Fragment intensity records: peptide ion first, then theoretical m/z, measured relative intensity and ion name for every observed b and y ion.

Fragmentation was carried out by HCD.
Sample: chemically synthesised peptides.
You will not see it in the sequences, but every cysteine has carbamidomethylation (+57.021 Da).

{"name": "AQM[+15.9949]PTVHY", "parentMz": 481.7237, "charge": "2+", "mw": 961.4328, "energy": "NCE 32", "Mz": [182.0812, 200.1030, 308.6581, 319.1401, 347.1384, 382.1758, 418.2085, 446.2051, 519.2562, 616.3090, 763.3444], "h": [30, 86, 8, 100, 14, 5, 20, 2, 12, 88, 45], "ion": ["y1", "b2", "y5^2+", "y2", "b3", "y6^2+", "y3", "y7^2+", "y4", "y5", "y6"]}

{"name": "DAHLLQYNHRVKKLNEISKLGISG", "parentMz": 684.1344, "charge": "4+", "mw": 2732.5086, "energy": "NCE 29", "Mz": [163.0713, 187.0713, 324.1302, 437.2143, 550.2984, 574.3559, 654.0219, 661.3879, 678.3569, 691.7166, 728.7465, 763.4256, 766.4411, 774.4720, 802.4444, 804.1358, 820.1274, 903.5146, 1017.5575], "h": [36, 13, 100, 31, 12, 6, 16, 36, 18, 13, 22, 14, 57, 16, 15, 53, 9, 11, 9], "ion": ["y2", "b2", "b3", "b4", "b5", "y6", "b16^3+", "y7", "b6", "b17^3+", "y19^3+", "b19^3+", "y20^3+", "y8", "b13^2+", "y21^3+", "b21^3+", "y9", "y10"]}

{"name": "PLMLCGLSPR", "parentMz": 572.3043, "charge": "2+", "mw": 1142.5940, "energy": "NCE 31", "Mz": [175.1190, 211.1441, 272.1717, 342.1846, 345.1736, 359.2037, 401.7156, 455.2686, 467.2359, 472.2878, 523.7779, 529.3093, 615.2993, 672.3207, 689.3399, 785.4048, 802.4240, 872.4368, 933.4645, 1046.5486], "h": [3, 61, 6, 27, 2, 9, 2, 6, 1, 4, 1, 26, 2, 2, 60, 2, 54, 1, 100, 27], "ion": ["y1", "b2", "y2", "b3", "y6^2+", "y3", "y7^2+", "b4", "y8^2+", "y4", "y9^2+", "y5", "b5", "b6", "y6", "b7", "y7", "b8", "y8", "y9"]}

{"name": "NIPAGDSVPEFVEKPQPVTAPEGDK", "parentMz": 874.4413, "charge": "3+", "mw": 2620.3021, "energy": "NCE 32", "Mz": [147.1128, 228.1343, 319.1612, 545.2566, 569.7906, 616.2937, 633.8381, 717.3414, 747.8936, 754.3730, 821.4278, 913.4625, 934.4755, 984.0096, 1027.5256, 1113.5499, 1138.5739, 1149.0685, 1197.5948, 1266.6688, 1395.7114, 1867.9436], "h": [9, 18, 12, 47, 4, 16, 9, 14, 5, 6, 14, 32, 100, 9, 11, 18, 49, 8, 19, 8, 10, 7], "ion": ["y1", "b2", "y3", "y5", "y11^2+", "y6", "y12^2+", "y7", "y14^2+", "b8", "y15^2+", "y9", "y17^2+", "y18^2+", "y19^2+", "y21^2+", "y11", "y22^2+", "y23^2+", "y12", "y13", "y17"]}

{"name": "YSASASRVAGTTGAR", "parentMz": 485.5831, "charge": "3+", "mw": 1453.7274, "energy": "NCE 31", "Mz": [175.1190, 251.1026, 303.1775, 322.1397, 362.1747, 404.2252, 447.2274, 488.2701, 505.2729, 523.7887, 562.2944, 567.3047, 602.8233, 633.3315, 646.3393, 723.3420, 732.3999], "h": [4, 20, 1, 1, 1, 1, 1, 7, 1, 12, 6, 39, 100, 4, 98, 1, 2], "ion": ["y1", "b2", "y3", "b3", "b7^2+", "y4", "b9^2+", "y10^2+", "y5", "y11^2+", "y6", "y12^2+", "y13^2+", "y7", "y14^2+", "b7", "y8"]}

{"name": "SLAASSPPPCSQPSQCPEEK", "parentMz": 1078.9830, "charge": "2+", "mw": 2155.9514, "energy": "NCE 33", "Mz": [147.1128, 201.1234, 272.1605, 276.1554, 343.1976, 405.1980, 430.2296, 502.2508, 517.2617, 614.3144, 662.2814, 711.3672, 723.8030, 772.3294, 790.3400, 820.8558, 864.3718, 877.3720, 974.4247, 1102.4834, 1183.5413, 1189.5154, 1349.5460, 1446.5988, 1543.6516, 1640.7043, 1727.7363], "h": [2, 7, 14, 4, 7, 1, 2, 16, 1, 1, 8, 1, 9, 36, 1, 100, 3, 2, 25, 1, 1, 3, 1, 8, 9, 9, 1], "ion": ["y1", "b2", "b3", "y2", "b4", "y3", "b5", "y4", "b6", "b7", "y5", "b8", "y12^2+", "y13^2+", "y6", "y14^2+", "y15^2+", "y7", "y8", "y9", "b12", "y10", "y11", "y12", "y13", "y14", "y15"]}

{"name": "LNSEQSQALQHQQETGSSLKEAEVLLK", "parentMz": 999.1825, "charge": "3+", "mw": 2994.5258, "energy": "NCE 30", "Mz": [147.1128, 228.1343, 260.1969, 315.1663, 373.2809, 444.2089, 572.2675, 672.4291, 801.4716, 858.3952, 929.5666, 949.0049, 1013.0342, 1069.5762, 1105.0947, 1212.6401, 1273.7362], "h": [63, 100, 54, 34, 28, 16, 17, 27, 22, 17, 43, 53, 19, 49, 23, 73, 43], "ion": ["y1", "b2", "y2", "b3", "y3", "b4", "b5", "y6", "y7", "b8", "y8", "y17^2+", "y18^2+", "y19^2+", "y20^2+", "y22^2+", "y12"]}